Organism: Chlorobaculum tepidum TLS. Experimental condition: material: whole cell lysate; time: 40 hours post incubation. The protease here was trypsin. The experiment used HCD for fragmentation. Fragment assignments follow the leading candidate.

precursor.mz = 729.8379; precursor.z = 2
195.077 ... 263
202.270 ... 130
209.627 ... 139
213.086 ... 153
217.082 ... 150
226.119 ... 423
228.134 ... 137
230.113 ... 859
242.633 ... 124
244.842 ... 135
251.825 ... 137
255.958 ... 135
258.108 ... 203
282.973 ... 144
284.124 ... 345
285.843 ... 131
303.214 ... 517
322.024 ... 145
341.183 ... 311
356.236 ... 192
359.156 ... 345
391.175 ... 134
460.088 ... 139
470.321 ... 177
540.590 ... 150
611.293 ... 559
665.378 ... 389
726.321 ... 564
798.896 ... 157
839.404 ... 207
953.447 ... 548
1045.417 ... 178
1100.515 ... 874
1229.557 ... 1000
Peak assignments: 611.29 -> y4, 726.32 -> y5, 839.40 -> y6, 953.45 -> y7, 1100.52 -> y8, 1229.56 -> y9, 230.11 -> b2, 359.16 -> b3, 213.09 -> b2-NH3, 228.13 -> NL internal, 258.11 -> QE internal
Peptide call: TQEFNLDSWYR
Reliability: 99%
Competing matches: none
Elemental formula: C66H91N17O21 | Backbone bonds with an ion: 6 of 10 | From protein: ABC transporter, ATP-binding protein CydD (cydD, Q8KBG6) | Location: 403-413 | Organism: Chlorobaculum tepidum | Precursor neutral mass: 1457.661 Da | Order not fixed by the main ion series: T1-Q2, S8-R11